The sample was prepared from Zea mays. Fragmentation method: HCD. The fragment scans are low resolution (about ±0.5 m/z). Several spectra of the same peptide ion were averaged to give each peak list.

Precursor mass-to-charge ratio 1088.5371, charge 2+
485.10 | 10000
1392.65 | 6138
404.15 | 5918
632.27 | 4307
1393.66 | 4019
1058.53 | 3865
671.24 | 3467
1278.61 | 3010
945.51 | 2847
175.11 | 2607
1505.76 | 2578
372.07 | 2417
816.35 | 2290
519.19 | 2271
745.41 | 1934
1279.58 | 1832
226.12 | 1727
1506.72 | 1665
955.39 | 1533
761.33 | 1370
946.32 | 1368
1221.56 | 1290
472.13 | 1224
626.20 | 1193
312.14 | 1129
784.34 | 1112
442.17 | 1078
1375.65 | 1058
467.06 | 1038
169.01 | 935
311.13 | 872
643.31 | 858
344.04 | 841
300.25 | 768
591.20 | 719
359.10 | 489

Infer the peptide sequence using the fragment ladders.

The neutral mass calculated from the precursor m/z 1088.5371 and charge 2+ is 2175.060 Da.

Take water plus a proton (19.018) as the start and read the y series from the C-terminus:
y1 175.11: +156.09 = R
y? 404.15: +229.04 = tentatively D + N, or K/Q + T, order unknown
y? 519.19: +115.04 = D
y? 632.27: +113.08 = L/I
y? 745.41: +113.14 = L/I
y? 816.35: +70.94 = A
y? 945.51: +129.16 = E
y? 1058.53: +113.02 = L/I
y? 1221.56: +163.03 = Y
y? 1278.61: +57.05 = G
y? 1392.65: +114.04 = N
y? 1505.76: +113.11 = L/I
Delta mass, final y ion to intact peptide (MH+): 670.31 = an unread stretch

b fragments, read from the N-terminus, starting with one proton (1.007):
b? 485.10: +484.09 = an unread stretch
b? 671.24: +186.14 = W
b? 784.34: +113.10 = L/I
b? 955.39: +171.05 = tentatively G + N, order unknown

Partial sequence: [484.09]WLNGYLEALLD[229.04]R. Any L could be I.

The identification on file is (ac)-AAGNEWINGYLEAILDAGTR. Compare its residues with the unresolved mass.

Gap 484.09 -> (ac)-AAGNE (484.192)
Gap 229.04 -> AGT (229.106)
The whole peptide comes to 2175.060 Da, against 2175.060 measured.

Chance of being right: 99%
Peaks accounted for: 485.10 b5 | 1392.65 y13 | 404.15 y4 | 632.27 y6 | 1393.66 y13 iso1 | 1058.53 y10 | 671.24 b6 | 1278.61 y12 | 945.51 y9 | 175.11 y1 | 1505.76 y14 | 816.35 y8 | 519.19 y5 | 745.41 y7 | 1279.58 y12 iso1 | 1506.72 y14 iso1 | 955.39 b9 | 946.32 y9 iso1 | 1221.56 y11 | 784.34 b7 | 1375.65 y13-NH3 | 467.06 b5-H2O | 643.31 a6